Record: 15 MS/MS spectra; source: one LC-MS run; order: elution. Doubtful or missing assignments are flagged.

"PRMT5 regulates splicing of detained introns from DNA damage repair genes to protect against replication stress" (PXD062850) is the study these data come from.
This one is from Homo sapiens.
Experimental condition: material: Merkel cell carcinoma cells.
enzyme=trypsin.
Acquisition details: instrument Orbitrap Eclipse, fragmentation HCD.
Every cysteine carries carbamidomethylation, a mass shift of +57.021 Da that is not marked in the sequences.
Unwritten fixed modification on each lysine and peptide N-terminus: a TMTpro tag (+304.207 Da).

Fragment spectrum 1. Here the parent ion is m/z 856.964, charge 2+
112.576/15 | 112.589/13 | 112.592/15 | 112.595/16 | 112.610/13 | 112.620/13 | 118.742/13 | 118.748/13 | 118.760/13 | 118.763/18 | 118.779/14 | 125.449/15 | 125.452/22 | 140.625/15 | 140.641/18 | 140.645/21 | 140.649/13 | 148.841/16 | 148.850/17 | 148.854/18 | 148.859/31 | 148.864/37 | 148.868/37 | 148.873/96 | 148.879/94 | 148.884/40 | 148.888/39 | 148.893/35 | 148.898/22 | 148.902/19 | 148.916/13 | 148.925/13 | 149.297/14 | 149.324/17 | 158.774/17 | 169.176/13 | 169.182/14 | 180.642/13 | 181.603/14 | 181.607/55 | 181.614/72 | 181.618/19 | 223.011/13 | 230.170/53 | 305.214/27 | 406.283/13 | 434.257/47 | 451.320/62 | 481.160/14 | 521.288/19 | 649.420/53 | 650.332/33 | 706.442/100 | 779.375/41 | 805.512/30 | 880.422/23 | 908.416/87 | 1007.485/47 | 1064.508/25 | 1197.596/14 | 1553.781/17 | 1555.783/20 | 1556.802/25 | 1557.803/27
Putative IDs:
- ESEEEVGPTK: 99%
Calculated monoisotopic mass: 1711.9125 Da
Matched intensity: 33%
Bonds covered: 8 of 9
Source protein: 17S U2 SnRNP complex component HTATSF1 (HTATSF1, O43719)
Peak labels: 305.214 -> cleaved tag, 434.257 -> b1, 451.320 -> y1, 521.288 -> b2, 649.420 -> y3, 650.332 -> b3, 706.442 -> y4, 779.375 -> b4, 805.512 -> y5, 880.422 -> a5, 908.416 -> b5, 1007.485 -> b6, 1064.508 -> b7

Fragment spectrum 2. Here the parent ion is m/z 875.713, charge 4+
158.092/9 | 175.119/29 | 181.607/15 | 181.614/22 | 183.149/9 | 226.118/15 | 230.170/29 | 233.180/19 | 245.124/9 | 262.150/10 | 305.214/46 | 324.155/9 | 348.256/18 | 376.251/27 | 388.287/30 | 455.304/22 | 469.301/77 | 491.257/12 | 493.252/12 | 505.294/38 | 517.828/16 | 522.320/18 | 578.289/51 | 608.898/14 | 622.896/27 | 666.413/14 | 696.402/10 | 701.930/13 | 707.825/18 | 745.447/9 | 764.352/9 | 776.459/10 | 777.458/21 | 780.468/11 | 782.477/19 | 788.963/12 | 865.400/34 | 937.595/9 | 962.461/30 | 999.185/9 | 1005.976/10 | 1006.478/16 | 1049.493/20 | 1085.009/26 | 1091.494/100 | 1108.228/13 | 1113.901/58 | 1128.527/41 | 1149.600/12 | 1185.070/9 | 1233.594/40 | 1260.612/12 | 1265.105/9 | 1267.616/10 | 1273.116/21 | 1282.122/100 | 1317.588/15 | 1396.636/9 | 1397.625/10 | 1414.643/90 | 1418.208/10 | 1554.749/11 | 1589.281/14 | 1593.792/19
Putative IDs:
- AEKPPLSASSPQQRPPEPETGESAGTSR: 99%
Calculated monoisotopic mass: 3498.8200 Da
Matched intensity: 71%
Bonds covered: 19 of 27
Source protein: TSC22 domain family protein 4 (TSC22D4, Q9Y3Q8)
Peak labels: 158.092 -> y1-NH3, 175.119 -> y1, 226.118 -> internal PQ, 245.124 -> y2-NH3, 262.150 -> y2, 305.214 -> cleaved tag, 324.155 -> internal PPE, 348.256 -> a1, 376.251 -> b1, 469.301 -> b3++, 491.257 -> y5, 505.294 -> b2, 517.828 -> b4++, 578.289 -> y6, 622.896 -> b6++, 666.413 -> b7++, 701.930 -> b8++, 707.825 -> y14++, 745.447 -> b9++, 764.352 -> y8, 788.963 -> b10++, 865.400 -> y9, 937.595 -> b3, 962.461 -> y18++, 999.185 -> y26+++, 1005.976 -> y19++, 1006.478 -> y19++ 13C, 1049.493 -> y20++, 1085.009 -> y21++, 1091.494 -> y11, 1128.527 -> y22++, 1185.070 -> y23++, 1233.594 -> y24++, 1273.116 -> y25-H2O++, 1282.122 -> y25++, 1317.588 -> y13, 1396.636 -> y14-H2O, 1397.625 -> y14-NH3, 1414.643 -> y14

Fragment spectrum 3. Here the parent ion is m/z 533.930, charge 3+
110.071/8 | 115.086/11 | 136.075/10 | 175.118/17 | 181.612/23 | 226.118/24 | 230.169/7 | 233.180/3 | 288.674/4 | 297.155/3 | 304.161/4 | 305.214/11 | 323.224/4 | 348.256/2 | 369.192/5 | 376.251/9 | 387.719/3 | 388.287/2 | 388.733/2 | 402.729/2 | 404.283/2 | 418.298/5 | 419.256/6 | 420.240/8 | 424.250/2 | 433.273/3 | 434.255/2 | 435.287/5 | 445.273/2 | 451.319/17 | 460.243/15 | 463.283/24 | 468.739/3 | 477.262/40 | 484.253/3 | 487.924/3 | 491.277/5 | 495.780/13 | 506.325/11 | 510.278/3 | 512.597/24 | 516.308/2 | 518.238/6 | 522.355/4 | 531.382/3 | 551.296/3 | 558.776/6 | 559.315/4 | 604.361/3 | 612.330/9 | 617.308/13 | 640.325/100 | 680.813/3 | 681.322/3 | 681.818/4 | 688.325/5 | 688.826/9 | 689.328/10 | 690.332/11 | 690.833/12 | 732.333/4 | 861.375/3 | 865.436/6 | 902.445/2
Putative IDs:
- DRVEDVM(+15.99)MER: 45%
- DRVEDVMM(+15.99)ER: 45%
Too few site-determining ions to place the modification firmly.
Source protein: Laminin subunit beta-1 (LAMB1, P07942)
Peak labels, assuming the first: 175.118 -> y1, 288.674 -> b2++, 304.161 -> y2, 305.214 -> cleaved tag, 402.729 -> b4++, 420.240 -> b1, 460.243 -> b5++, 512.597 -> precursor-CH4SO+++, 518.238 -> y4-CH4SO, 559.315 -> b2-NH3, 617.308 -> y5-CH4SO, 732.333 -> y6-CH4SO, 861.375 -> y7-CH4SO, 902.445 -> b5-NH3

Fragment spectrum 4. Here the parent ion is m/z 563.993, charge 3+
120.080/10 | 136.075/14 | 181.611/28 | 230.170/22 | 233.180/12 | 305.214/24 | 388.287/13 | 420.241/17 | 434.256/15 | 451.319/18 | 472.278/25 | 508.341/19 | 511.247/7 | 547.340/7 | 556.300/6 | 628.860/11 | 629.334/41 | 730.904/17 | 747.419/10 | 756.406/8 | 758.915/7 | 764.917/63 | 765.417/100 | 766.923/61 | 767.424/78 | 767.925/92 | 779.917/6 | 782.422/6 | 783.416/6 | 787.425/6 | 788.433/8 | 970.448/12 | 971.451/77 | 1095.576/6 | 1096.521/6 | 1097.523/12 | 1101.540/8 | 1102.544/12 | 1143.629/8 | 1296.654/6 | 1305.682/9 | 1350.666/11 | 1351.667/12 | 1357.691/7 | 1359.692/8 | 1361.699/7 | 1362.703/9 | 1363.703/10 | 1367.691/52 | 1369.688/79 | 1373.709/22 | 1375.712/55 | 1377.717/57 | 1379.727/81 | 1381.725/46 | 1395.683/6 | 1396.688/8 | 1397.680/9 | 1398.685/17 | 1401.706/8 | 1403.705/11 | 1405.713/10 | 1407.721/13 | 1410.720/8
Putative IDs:
- EALETDLYK: 55%
- ELSAEELYK: 10%
Another sequence also explains some of the peaks.
Peak labels, assuming the first: 136.075 -> immonium Y, 305.214 -> cleaved tag, 434.256 -> b1, 451.319 -> y1, 472.278 -> y5++, 628.860 -> y8++, 747.419 -> b4

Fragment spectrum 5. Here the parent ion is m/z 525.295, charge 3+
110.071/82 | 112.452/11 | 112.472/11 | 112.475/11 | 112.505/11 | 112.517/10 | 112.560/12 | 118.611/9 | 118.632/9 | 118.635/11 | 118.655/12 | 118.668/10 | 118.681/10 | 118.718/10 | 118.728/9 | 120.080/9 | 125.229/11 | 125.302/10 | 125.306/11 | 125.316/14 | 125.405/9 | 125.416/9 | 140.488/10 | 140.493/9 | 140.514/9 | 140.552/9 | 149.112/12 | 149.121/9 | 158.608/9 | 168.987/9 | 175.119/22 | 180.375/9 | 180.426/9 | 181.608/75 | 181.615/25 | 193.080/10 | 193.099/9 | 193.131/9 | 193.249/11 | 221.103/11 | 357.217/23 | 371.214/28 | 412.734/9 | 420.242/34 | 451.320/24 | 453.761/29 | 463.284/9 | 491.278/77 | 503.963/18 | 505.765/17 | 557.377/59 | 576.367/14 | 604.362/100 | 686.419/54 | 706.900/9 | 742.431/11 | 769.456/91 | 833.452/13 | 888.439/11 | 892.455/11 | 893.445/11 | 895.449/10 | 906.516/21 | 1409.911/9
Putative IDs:
- DALHM(+15.99)EGLIVR: 99%
Calculated monoisotopic mass: 1572.8619 Da
Matched intensity: 49%
Bonds covered: 7 of 10
Source protein: Protein fem-1 homolog B (FEM1B, Q9UK73)
Peak labels: 110.071 -> immonium H, 175.119 -> y1, 371.214 -> b4++, 420.242 -> b1, 463.284 -> a2, 491.278 -> b2, 503.963 -> precursor-CH4SO+++, 557.377 -> y5, 576.367 -> a3, 604.362 -> b3, 686.419 -> y6, 769.456 -> y7-CH4SO, 833.452 -> y7, 906.516 -> y8-CH4SO

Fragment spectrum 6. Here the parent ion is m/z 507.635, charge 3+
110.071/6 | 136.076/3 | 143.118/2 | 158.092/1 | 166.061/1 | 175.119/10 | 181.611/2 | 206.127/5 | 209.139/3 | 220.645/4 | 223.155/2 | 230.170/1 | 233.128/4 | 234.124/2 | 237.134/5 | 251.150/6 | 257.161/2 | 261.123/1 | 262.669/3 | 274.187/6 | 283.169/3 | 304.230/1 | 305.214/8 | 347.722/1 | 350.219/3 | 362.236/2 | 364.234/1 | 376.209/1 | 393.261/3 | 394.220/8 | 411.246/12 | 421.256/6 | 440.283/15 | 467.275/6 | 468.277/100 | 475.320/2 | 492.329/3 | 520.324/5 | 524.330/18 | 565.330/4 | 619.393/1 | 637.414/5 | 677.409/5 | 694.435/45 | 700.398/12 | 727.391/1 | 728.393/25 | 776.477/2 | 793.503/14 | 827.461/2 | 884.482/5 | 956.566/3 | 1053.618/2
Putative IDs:
- YPYVGILHVR: 99%
Calculated monoisotopic mass: 1519.8836 Da
Matched intensity: 90%
Bonds covered: 9 of 9
Source protein: LEM domain-containing protein 2 (LEMD2, Q8NC56)
Peak labels: 110.071 -> immonium H, 136.076 -> immonium Y, 158.092 -> y1-NH3, 175.119 -> y1, 206.127 -> y3++, 209.139 -> internal HV-CO, 223.155 -> internal LH-CO, 233.128 -> internal PY-CO, 237.134 -> internal HV, 251.150 -> internal LH, 257.161 -> y2-NH3, 261.123 -> internal PY, 262.669 -> y4++, 274.187 -> y2, 305.214 -> cleaved tag, 347.722 -> y6++, 350.219 -> internal LHV, 364.234 -> internal ILH, 394.220 -> y3-NH3, 411.246 -> y3, 421.256 -> internal GILH, 440.283 -> a1, 468.277 -> b1, 524.330 -> y4, 565.330 -> b2, 637.414 -> y5, 677.409 -> y6-NH3, 694.435 -> y6, 700.398 -> a3, 728.393 -> b3, 776.477 -> y7-NH3, 793.503 -> y7, 827.461 -> b4, 884.482 -> b5, 956.566 -> y8, 1053.618 -> y9

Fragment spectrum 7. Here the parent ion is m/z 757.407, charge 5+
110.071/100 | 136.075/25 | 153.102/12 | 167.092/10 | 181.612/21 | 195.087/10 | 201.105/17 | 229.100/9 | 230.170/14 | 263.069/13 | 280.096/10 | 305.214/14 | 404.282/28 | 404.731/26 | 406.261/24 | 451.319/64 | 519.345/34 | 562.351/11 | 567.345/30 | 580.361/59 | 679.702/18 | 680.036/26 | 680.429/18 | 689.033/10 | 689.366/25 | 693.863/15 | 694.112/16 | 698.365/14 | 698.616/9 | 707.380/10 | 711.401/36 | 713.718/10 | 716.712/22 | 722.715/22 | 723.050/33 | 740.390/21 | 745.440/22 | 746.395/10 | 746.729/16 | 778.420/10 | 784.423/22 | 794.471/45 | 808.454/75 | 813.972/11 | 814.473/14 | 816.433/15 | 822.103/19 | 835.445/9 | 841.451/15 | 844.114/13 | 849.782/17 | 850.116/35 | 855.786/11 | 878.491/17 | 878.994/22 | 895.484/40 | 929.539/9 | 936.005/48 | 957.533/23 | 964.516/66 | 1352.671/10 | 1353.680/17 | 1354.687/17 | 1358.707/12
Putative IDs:
- TIPELSVRPSELEDGHTALNTHSVSPMEK: 99%
Calculated monoisotopic mass: 3781.9806 Da
Matched intensity: 59%
Bonds covered: 17 of 28
Source protein: Protein RRP5 homolog (PDCD11, Q14690)
Peak labels: 110.071 -> immonium H, 167.092 -> internal GH-CO, 195.087 -> internal GH, 201.105 -> internal PM-CO, 229.100 -> internal PM, 305.214 -> cleaved tag, 404.731 -> y4++, 406.261 -> b1, 451.319 -> y1, 519.345 -> b2, 562.351 -> y2-H2O, 580.361 -> y2, 689.033 -> b16+++, 689.366 -> b16+++ 13C, 711.401 -> y3, 722.715 -> b17+++, 723.050 -> b17+++ 13C, 745.440 -> b4, 746.395 -> b18+++, 746.729 -> b18+++ 13C, 808.454 -> y4, 813.972 -> b12++, 814.473 -> b12++ 13C, 822.103 -> b20+++, 855.786 -> b21+++, 878.491 -> b13++, 878.994 -> b13++ 13C, 895.484 -> y5, 936.005 -> b14++, 964.516 -> b15++

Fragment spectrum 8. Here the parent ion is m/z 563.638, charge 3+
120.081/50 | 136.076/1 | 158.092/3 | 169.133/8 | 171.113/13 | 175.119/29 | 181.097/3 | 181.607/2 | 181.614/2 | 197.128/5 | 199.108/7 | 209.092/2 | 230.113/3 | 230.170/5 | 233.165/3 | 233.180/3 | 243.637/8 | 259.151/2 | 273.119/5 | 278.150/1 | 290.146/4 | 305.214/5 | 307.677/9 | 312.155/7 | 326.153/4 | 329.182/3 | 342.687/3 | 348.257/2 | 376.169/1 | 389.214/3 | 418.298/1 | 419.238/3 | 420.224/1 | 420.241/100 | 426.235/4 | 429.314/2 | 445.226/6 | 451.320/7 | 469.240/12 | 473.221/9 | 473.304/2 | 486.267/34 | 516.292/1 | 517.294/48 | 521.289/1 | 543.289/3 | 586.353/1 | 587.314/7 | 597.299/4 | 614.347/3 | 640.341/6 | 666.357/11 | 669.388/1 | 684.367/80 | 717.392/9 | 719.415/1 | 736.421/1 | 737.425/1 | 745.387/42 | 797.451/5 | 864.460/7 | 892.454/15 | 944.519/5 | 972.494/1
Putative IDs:
- DPPMFIPTPVDR: 99%
Calculated monoisotopic mass: 1687.8928 Da
Matched intensity: 86%
Bonds covered: 11 of 11
Source protein: Nuclear pore complex protein Nup205 (NUP205, Q92621)
Peak labels: 120.081 -> immonium F, 158.092 -> y1-NH3, 169.133 -> internal PV-CO, 171.113 -> internal PT-CO, 175.119 -> y1, 181.097 -> internal PT-H2O, 197.128 -> internal PV, 199.108 -> internal PT, 243.637 -> y4++, 273.119 -> y2-NH3, 290.146 -> y2, 305.214 -> cleaved tag, 312.155 -> internal PVD, 326.153 -> internal PPM, 342.687 -> y6++, 376.169 -> internal PMF, 389.214 -> y3, 420.241 -> b1, 469.240 -> y4-NH3, 473.221 -> internal PPMF, 486.267 -> y4, 517.294 -> b2, 586.353 -> a3, 587.314 -> y5, 614.347 -> b3, 666.357 -> y6-H2O, 684.367 -> y6, 717.392 -> a4, 745.387 -> b4, 797.451 -> y7, 864.460 -> a5, 892.454 -> b5, 944.519 -> y8

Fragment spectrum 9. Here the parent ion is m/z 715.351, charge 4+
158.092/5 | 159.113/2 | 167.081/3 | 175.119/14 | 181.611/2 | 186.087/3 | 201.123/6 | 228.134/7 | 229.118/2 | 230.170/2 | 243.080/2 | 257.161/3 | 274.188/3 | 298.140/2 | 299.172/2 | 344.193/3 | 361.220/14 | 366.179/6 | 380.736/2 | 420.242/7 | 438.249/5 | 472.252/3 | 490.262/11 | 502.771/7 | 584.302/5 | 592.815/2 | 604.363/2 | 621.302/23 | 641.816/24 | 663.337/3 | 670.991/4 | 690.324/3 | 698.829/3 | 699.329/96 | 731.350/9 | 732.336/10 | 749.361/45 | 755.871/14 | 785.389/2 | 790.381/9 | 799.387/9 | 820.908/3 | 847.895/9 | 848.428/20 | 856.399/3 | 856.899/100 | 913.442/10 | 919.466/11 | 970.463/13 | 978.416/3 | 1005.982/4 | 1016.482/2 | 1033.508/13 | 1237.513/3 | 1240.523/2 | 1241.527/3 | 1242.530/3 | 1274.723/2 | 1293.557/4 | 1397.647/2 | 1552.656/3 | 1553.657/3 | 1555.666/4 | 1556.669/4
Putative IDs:
- DALRDEYDDLSDLNAVQMESVR: 99%
Calculated monoisotopic mass: 2857.3725 Da
Matched intensity: 89%
Bonds covered: 20 of 21
Source protein: Membrane-associated progesterone receptor component 2 (PGRMC2, O15173)
Peak labels: 158.092 -> y1-NH3, 175.119 -> y1, 186.087 -> internal NA, 201.123 -> internal LS, 228.134 -> internal LN, 229.118 -> internal DL, 257.161 -> y2-NH3, 274.188 -> y2, 299.172 -> internal LNA, 344.193 -> y3-NH3, 361.220 -> y3, 366.179 -> y6-H2O++, 380.736 -> b4++, 420.242 -> b1, 438.249 -> b5++, 472.252 -> y4-H2O, 490.262 -> y4, 502.771 -> b6++, 584.302 -> b7++, 604.363 -> b3, 621.302 -> y5, 641.816 -> b8++, 690.324 -> b9-H2O++, 699.329 -> b9++, 731.350 -> y6-H2O, 732.336 -> y6-NH3, 749.361 -> y6, 755.871 -> b10++, 790.381 -> b11-H2O++, 799.387 -> b11++, 847.895 -> b12-H2O++, 848.428 -> y7, 856.899 -> b12++, 913.442 -> b13++, 919.466 -> y8, 970.463 -> b14++, 1005.982 -> b15++, 1016.482 -> y9-NH3, 1033.508 -> y9, 1397.647 -> b9

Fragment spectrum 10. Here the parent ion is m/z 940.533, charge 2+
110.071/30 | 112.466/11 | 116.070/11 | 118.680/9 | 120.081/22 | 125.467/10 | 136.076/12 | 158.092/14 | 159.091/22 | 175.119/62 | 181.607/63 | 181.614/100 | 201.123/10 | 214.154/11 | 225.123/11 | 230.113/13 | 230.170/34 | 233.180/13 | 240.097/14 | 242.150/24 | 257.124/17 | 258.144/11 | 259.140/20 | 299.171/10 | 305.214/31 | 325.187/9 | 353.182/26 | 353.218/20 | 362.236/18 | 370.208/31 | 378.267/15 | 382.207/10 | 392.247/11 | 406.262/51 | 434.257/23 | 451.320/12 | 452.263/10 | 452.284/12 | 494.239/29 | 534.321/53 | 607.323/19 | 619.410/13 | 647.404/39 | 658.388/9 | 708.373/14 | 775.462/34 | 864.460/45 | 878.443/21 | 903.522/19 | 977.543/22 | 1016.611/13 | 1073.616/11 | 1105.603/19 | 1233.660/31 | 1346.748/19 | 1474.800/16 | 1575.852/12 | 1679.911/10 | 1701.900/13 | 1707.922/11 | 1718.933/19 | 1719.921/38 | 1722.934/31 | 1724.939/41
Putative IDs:
- TQLQQLGVTLSMTR: 99%
Calculated monoisotopic mass: 1879.0522 Da
Matched intensity: 44%
Bonds covered: 10 of 13
Source protein: Nucleoporin p54 (NUP54, Q7Z3B4)
Peak labels: 158.092 -> y1-NH3, 175.119 -> y1, 258.144 -> internal GVT, 259.140 -> y2-NH3, 299.171 -> internal QLG, 305.214 -> cleaved tag, 370.208 -> internal QLQ, 378.267 -> a1, 406.262 -> b1, 494.239 -> y4, 534.321 -> b2, 607.323 -> y5, 619.410 -> a3, 647.404 -> b3, 708.373 -> y6, 775.462 -> b4, 864.460 -> y8, 903.522 -> b5, 977.543 -> y9, 1016.611 -> b6, 1105.603 -> y10, 1233.660 -> y11, 1346.748 -> y12, 1474.800 -> y13

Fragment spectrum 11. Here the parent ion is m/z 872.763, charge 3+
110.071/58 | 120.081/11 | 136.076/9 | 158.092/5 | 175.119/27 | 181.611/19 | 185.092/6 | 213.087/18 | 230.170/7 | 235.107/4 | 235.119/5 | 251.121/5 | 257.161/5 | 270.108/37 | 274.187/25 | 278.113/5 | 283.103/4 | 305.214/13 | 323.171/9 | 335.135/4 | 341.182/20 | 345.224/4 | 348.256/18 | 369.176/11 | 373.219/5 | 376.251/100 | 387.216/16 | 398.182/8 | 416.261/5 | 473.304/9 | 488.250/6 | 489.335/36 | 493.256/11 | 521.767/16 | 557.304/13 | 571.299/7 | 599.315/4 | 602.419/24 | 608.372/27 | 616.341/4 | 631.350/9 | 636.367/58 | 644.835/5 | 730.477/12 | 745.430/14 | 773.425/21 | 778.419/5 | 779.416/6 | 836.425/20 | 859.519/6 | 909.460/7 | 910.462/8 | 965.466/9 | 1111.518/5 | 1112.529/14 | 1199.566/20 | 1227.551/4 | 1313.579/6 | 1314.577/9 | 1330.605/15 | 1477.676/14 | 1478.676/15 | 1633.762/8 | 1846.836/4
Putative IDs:
- AILQENGCLSDSDMFSQAGLR: 99%
Calculated monoisotopic mass: 2615.2644 Da
Matched intensity: 34%
Bonds covered: 13 of 20
Source protein: Leucine-rich PPR motif-containing protein, mitochondrial (LRPPRC, P42704)
Peak labels: 120.081 -> immonium F, 158.092 -> y1-NH3, 175.119 -> y1, 305.214 -> cleaved tag, 345.224 -> y3, 348.256 -> a1, 376.251 -> b1, 416.261 -> y4, 489.335 -> b2, 602.419 -> b3, 631.350 -> y6, 730.477 -> b4, 778.419 -> y7, 859.519 -> b5, 909.460 -> y8, 910.462 -> y8 13C, 1111.518 -> y10, 1313.579 -> y12, 1314.577 -> y12 13C
Likely co-fragmented peptide: APYHPDGVFMSFEGYNVEVR (3+, m/z 873.43): 274.187 -> y2, 473.304 -> b2, 616.341 -> y5, 636.367 -> b3, 773.425 -> b4, 836.425 -> y7, 965.466 -> y8, 1112.529 -> y9, 1199.566 -> y10, 1330.605 -> y11, 1477.676 -> y12, 1633.762 -> y14

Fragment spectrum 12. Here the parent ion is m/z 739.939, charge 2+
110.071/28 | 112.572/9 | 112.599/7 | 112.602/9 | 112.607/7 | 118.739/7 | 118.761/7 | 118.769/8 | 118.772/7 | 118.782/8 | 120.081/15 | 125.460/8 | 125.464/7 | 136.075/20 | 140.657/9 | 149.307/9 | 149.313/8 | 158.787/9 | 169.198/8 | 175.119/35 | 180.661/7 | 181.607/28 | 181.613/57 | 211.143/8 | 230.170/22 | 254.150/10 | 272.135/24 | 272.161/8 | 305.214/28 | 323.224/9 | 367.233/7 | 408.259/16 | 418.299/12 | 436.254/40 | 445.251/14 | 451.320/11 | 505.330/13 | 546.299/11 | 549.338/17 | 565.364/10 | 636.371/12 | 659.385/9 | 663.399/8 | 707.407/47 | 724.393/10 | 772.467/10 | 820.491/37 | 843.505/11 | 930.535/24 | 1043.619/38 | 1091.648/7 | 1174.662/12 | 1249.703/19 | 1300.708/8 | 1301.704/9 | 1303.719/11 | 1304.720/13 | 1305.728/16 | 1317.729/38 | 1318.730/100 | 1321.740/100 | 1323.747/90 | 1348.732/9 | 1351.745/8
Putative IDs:
- MLSALLTGVNR: 99%
Calculated monoisotopic mass: 1477.8611 Da
Matched intensity: 33%
Bonds covered: 9 of 10
Source protein: CCAAT/enhancer-binding protein zeta (CEBPZ, Q03701)
Peak labels: 175.119 -> y1, 254.150 -> internal LSA-H2O, 272.135 -> y2-NH3, 272.161 -> internal LSA, 305.214 -> cleaved tag, 408.259 -> a1, 436.254 -> b1, 445.251 -> y4, 546.299 -> y5, 549.338 -> b2, 636.371 -> b3, 659.385 -> y6, 707.407 -> b4, 772.467 -> y7, 820.491 -> b5, 843.505 -> y8, 930.535 -> y9, 1043.619 -> y10, 1091.648 -> b8

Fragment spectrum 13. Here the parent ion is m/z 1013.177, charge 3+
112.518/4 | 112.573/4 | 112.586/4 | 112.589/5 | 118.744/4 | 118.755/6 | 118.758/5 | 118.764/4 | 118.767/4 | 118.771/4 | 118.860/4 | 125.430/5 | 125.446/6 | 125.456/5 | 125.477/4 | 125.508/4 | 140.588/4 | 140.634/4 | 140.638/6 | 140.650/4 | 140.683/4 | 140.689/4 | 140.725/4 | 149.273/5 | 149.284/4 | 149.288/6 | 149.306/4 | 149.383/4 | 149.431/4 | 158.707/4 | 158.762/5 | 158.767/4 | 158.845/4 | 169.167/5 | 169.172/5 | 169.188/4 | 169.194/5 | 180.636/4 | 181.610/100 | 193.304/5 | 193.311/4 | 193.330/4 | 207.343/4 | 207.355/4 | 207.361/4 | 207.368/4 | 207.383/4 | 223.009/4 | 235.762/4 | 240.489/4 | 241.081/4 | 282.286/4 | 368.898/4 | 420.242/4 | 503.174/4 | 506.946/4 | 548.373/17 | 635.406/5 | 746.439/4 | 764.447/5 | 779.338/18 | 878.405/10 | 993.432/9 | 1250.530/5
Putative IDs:
- DEDDVDQELANIDPTWIESPK: 90%
Calculated monoisotopic mass: 3036.5061 Da
Matched intensity: 19%
Bonds covered: 8 of 20
Source protein: SRSF protein kinase 2 (SRPK2, P78362)
Peak labels: 420.242 -> b1, 548.373 -> y2, 635.406 -> y3, 746.439 -> y4-H2O, 764.447 -> y4, 779.338 -> b4, 878.405 -> b5, 993.432 -> b6, 1250.530 -> b8

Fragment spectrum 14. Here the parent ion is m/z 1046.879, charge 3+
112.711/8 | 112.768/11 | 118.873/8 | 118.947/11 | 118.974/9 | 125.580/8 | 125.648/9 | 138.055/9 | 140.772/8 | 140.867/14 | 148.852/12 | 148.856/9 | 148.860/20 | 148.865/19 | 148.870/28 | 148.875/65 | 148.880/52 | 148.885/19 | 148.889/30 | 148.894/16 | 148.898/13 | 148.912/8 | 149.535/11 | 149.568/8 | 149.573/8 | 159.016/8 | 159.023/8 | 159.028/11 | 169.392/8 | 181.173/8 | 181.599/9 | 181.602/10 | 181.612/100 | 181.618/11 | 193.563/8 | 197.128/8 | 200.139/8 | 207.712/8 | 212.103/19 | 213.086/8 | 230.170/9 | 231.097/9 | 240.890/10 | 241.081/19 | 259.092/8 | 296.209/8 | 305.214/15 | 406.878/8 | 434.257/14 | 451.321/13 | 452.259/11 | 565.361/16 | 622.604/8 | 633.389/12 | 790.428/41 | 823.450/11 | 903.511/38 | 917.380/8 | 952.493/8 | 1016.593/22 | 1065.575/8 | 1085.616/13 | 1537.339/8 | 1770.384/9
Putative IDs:
- ELENLLSQEEEENIVLEEENK: 90%
Calculated monoisotopic mass: 3137.6113 Da
Matched intensity: 21%
Bonds covered: 9 of 20
Source protein: Golgin subfamily B member 1 (GOLGB1, Q14789)
Peak labels: 305.214 -> cleaved tag, 434.257 -> b1, 451.321 -> y1, 565.361 -> y2, 790.428 -> b4, 823.450 -> y4, 903.511 -> b5, 952.493 -> y5, 1016.593 -> b6, 1065.575 -> y6, 1085.616 -> b7-H2O

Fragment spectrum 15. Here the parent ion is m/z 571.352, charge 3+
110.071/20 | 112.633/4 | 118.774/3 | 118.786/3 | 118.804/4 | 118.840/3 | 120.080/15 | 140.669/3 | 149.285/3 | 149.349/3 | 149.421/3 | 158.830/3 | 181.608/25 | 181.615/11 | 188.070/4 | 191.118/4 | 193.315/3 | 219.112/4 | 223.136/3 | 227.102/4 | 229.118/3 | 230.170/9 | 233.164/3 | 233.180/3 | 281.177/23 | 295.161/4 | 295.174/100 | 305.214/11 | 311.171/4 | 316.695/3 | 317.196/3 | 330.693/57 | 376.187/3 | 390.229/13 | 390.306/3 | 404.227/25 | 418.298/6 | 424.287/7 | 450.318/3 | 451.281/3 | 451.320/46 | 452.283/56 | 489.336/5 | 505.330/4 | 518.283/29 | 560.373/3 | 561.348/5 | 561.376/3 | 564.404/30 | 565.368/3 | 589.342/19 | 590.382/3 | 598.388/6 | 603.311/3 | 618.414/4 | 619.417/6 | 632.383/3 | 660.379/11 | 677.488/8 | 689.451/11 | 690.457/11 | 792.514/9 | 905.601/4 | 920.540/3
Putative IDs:
- FHAFLDLLK: 99%
Calculated monoisotopic mass: 1711.0318 Da
Matched intensity: 68%
Bonds covered: 8 of 8
Source protein: Centrosomal protein of 78 kDa (CEP78, Q5JTW2)
Peak labels: 110.071 -> immonium H, 120.080 -> immonium F, 191.118 -> internal AF-CO, 219.112 -> internal AF, 229.118 -> internal LD, 295.174 -> b2++, 305.214 -> cleaved tag, 330.693 -> b3++, 376.187 -> internal FLD, 404.227 -> b4++, 424.287 -> a1, 451.320 -> y1, 452.283 -> b1, 518.283 -> b6++, 561.348 -> a2, 564.404 -> y2, 589.342 -> b2, 632.383 -> a3, 660.379 -> b3, 677.488 -> y3, 792.514 -> y4, 905.601 -> y5, 920.540 -> b5